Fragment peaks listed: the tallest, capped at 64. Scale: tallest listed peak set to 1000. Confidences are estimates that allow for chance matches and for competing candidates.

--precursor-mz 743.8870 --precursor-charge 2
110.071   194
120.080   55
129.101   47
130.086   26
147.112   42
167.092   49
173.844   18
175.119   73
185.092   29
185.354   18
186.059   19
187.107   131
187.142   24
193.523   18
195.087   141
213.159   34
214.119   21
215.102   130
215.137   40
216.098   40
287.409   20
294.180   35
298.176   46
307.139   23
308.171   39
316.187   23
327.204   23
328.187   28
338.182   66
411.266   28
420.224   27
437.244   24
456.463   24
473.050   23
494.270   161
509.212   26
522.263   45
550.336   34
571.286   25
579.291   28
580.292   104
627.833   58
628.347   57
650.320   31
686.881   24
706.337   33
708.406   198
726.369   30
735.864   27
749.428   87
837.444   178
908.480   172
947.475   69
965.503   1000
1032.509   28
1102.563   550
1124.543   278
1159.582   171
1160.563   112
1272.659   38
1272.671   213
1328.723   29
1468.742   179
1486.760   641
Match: DVLGHGAEGTIVYR (99%)
Molecular formula: C65H103N19O21; Precursor error: +1.2 ppm; Backbone bonds with an ion: 11 of 13
Fragment matches:
* 110.071 = imm(H)
* 167.092 = int GH-CO
* 175.119 = y1
* 187.107 = a2
* 187.142 = int TI-CO
* 195.087 = int GH
* 213.159 = int VL
* 215.102 = b2
* 215.137 = int TI
* 308.171 = int LGH
* 328.187 = b3
* 338.182 = y2
* 420.224 = y3-NH3
* 437.244 = y3
* 494.270 = a5
* 522.263 = b5
* 550.336 = y4
* 571.286 = y11-H2O++
* 579.291 = b6
* 580.292 = y11++
* 627.833 = y12-H2O++
* 650.320 = b7
* 708.406 = y6
* 837.444 = y7
* 908.480 = y8
* 965.503 = y9
* 1032.509 = b11-H2O
* 1102.563 = y10
* 1159.582 = y11
* 1272.671 = y12
* 1486.760 = precursor

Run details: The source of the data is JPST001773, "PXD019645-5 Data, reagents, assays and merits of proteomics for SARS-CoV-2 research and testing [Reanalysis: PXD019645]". Protease used: trypsin. Instrument for these spectra: Orbitrap Fusion Lumos.